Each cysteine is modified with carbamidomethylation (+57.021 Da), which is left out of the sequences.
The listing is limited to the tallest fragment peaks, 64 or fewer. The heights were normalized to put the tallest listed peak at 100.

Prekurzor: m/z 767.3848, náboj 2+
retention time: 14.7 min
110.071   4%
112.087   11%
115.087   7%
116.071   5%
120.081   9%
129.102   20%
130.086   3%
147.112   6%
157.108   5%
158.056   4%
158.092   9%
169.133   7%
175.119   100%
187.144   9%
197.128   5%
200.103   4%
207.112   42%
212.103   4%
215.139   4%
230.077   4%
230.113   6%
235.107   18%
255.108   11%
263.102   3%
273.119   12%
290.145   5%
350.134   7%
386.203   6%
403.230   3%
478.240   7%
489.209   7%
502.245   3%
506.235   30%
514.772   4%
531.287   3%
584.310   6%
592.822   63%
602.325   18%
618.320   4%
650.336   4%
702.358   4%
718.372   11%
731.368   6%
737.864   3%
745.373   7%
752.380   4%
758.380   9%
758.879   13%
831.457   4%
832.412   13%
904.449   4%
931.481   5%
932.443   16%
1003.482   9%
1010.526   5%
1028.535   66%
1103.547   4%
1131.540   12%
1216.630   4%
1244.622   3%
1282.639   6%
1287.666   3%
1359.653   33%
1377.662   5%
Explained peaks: y1 175.119; y2 290.145; y3 403.230; y4 531.287; y5 602.325; y6 731.368; y7 832.412; y8 931.481; y9 1028.535; y9^2+ 514.772; y10^2+ 592.822; y11^2+ 650.336; b2 235.107; b3 350.134; b4 506.235; b6 702.358; b8 932.443; b9 1003.482; b9^2+ 502.245; b10 1131.540; b11 1244.622; b12 1359.653; y1-H2O 157.108; y1-NH3 158.092; y2-NH3 273.119; y3-NH3 386.203; y5-H2O 584.310; y9-H2O 1010.526; y11-NH3 1282.639; b4-NH3 489.209; a2 207.112; a4 478.240; a8 904.449; a10 1103.547; a11 1216.630; precursor-H2O^2+ 758.380; precursor-NH3^2+ 758.879; internal PV-CO 169.133; internal PV 197.128; internal AQ 200.103; internal FD 263.102; immonium R-NH3 112.087; immonium F 120.081
Candidate peptides:
1. SFDRPVTEAQLDR (confidence 99%)
PTMs: none
Intensity explained: 83%
From protein: Shikimate / quinate 5-dehydrogenase domain protein (COPRO5265_1114, B5Y9H6)
Protein positions: 332-344
Precursor neutral mass: 1532.755 Da

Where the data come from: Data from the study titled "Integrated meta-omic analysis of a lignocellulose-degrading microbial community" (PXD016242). Sample details: organism: SEM1b microbial consortium (Ruminiclostridium thermocellum, Coprothermobacter proteolyticus, Methanothermobacter thermautotrophicus and others); material: cells from culture; medium: spruce cellulose medium; time: 13 h. Proteins were proteolysed with trypsin. Spectra were recorded on Q Exactive using HCD fragmentation.